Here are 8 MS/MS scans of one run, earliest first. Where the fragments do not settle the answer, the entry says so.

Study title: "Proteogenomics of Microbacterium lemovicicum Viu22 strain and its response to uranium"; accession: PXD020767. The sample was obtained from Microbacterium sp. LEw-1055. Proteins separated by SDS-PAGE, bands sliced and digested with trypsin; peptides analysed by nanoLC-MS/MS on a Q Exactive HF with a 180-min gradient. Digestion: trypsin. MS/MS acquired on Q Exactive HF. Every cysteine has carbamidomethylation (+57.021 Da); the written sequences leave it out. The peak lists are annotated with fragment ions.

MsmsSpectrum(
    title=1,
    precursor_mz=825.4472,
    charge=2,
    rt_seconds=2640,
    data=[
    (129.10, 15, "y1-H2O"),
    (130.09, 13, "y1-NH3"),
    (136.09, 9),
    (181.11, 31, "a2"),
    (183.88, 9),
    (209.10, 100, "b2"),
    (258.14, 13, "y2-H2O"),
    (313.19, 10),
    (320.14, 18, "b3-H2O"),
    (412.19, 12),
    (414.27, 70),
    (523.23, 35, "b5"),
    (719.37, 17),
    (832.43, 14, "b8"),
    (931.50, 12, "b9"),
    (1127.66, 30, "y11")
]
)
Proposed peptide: HAEGQPVLVGTVSVEK
Conf.: highly likely, 90%
Other contenders: n/a

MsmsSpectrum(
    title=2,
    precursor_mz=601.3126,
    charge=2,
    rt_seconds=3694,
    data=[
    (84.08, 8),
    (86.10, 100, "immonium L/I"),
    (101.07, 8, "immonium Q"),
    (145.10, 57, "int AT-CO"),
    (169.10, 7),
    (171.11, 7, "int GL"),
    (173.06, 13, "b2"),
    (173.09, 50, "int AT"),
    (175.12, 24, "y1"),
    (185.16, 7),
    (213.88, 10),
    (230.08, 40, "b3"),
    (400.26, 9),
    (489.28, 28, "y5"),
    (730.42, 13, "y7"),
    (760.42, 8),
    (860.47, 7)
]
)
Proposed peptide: DGGLEQLAATAR
Conf.: highly likely, 90%
Other contenders: n/a

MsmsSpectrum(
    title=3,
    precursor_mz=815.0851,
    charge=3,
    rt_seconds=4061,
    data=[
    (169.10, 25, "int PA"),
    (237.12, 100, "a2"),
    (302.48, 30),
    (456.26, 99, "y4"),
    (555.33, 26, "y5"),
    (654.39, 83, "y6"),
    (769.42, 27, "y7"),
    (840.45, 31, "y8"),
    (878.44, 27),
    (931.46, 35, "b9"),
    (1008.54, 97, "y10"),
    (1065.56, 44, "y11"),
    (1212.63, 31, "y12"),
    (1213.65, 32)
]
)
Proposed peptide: TYPRPASSAAASAFGPAADVVPSPR
Conf.: highly likely, 90%
Other contenders: n/a

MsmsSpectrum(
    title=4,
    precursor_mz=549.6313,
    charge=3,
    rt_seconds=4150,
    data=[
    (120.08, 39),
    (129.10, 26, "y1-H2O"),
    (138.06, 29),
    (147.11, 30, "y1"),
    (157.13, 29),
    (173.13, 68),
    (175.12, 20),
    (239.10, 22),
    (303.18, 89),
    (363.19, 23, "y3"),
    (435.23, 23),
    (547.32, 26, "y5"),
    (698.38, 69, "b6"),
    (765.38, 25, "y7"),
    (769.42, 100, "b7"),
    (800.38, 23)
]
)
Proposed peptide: VLRAEEAIAM[+15.9949]IASEK
Conf.: highly likely, 90%
Other contenders: n/a

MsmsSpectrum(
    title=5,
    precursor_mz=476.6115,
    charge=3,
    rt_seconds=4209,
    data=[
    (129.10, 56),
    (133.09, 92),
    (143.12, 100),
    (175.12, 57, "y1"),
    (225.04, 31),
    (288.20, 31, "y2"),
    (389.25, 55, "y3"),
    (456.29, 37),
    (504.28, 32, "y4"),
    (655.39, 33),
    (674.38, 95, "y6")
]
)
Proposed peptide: KALDIGGVGLDTLR
Conf.: highly likely, 90%
Other contenders: n/a

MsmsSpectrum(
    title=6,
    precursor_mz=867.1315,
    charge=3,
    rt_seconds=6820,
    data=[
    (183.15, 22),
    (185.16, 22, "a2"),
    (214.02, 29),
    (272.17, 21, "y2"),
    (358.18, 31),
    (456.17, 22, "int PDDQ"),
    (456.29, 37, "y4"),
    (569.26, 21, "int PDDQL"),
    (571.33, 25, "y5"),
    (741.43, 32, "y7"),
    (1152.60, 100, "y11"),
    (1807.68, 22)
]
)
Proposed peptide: IVPVPDDQLPLM[+15.9949]LPDAQGLDLAPR
Conf.: about even, 60%
Other contenders: n/a

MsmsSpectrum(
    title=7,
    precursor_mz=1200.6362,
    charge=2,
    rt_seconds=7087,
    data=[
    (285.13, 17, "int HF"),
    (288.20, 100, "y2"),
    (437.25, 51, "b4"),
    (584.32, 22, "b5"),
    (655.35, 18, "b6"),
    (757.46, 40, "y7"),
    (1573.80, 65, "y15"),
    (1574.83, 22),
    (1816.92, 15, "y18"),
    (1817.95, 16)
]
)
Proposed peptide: TVVHFAATPGADTFIDLIAGDIR
Conf.: highly likely, 90%
Other contenders: n/a

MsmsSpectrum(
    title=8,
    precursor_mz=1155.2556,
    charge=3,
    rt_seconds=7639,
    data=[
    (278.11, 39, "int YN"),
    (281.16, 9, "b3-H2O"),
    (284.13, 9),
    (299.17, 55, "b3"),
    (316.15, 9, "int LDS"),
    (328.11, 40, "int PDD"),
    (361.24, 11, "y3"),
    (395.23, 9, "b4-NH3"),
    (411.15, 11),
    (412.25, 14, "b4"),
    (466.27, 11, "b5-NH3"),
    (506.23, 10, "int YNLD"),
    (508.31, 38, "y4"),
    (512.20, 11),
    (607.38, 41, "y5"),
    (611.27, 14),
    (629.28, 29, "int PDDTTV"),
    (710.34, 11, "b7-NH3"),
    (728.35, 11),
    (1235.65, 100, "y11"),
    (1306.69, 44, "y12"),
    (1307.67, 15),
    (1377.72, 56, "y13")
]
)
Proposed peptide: QVAIADENGPSSLLYNLDSVAAPDDTTVVFTLK
Conf.: highly likely, 90%
Other contenders: n/a